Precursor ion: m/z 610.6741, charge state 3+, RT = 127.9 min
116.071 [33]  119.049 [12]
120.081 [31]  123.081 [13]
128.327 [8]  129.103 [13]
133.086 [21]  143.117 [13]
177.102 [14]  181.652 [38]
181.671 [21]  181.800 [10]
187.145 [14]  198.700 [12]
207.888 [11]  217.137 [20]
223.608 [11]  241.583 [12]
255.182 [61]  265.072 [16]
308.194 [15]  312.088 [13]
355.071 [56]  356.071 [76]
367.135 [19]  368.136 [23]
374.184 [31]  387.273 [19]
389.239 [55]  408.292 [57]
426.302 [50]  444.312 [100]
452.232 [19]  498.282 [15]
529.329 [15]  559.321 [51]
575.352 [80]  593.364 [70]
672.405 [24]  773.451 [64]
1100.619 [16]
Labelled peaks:
387.273 → y(3)
559.321 → y(5)
672.405 → y(6)
773.451 → y(7)
498.282 → b(5)-18
217.137 → a(2)
Peptide call: MLASLIEEAVTIGDLVR
Certainty: very likely, 90%
Mods: none; Monoisotopic mass: 1828.9968 Da; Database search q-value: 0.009; From protein: Trk system potassium uptake protein TrkA (trkA, P9WFZ3); Residues: 122-138; Observed mass: 1829.000 Da

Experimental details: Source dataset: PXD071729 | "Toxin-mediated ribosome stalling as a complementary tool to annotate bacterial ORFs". The origin of the sample is Mycobacterium tuberculosis H37Rv. Proteins were digested with trypsin. Note that the instrument was Orbitrap Eclipse.